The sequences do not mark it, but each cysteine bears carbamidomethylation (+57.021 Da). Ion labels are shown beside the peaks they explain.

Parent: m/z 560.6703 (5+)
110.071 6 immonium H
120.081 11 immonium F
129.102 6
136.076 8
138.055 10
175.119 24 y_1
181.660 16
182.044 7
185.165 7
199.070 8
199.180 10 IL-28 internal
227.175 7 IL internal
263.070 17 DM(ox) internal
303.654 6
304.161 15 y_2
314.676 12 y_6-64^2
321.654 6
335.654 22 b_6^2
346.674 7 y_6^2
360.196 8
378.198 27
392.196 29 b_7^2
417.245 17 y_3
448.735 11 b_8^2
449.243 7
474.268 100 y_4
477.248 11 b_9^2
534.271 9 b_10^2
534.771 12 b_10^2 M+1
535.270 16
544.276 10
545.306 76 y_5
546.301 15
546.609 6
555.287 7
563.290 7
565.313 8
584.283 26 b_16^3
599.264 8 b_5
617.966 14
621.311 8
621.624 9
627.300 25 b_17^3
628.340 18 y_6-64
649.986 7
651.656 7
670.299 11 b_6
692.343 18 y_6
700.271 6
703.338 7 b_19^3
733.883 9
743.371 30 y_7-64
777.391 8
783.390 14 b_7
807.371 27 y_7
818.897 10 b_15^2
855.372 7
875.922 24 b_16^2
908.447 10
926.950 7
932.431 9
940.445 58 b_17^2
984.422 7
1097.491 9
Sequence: AM(ox)KDHAILGNIGHFDNEIDM(ox)AGLER
Confidence: confident
Modifications: oxidation on M2 and oxidation on M20; Formula: C118H187N35O40S2; Monoisotopic mass: 2798.3116 Da; Precursor mass error: +1.3 ppm; Matched intensity: 69%; Backbone bonds with an ion: 16 of 24; From protein: Adenosylhomocysteinase (ahcY, P9WGV3); Protein positions: 351-375; Organism: Mycobacterium tuberculosis; Residues whose order the peaks leave open: A1-H5, I11-D15

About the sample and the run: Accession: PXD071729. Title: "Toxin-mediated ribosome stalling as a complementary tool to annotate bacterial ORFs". Sample origin: Mycobacterium tuberculosis H37Rv. Cultures induced with anhydrotetracycline 36 h, labelled with azidohomoalanine 12 h; newly synthesized proteins captured on alkyne click-chemistry resin, on-column trypsin digestion; label-free LC-MS/MS on Orbitrap Eclipse. enzyme=trypsin. The experiment used Orbitrap Eclipse as its mass spectrometer.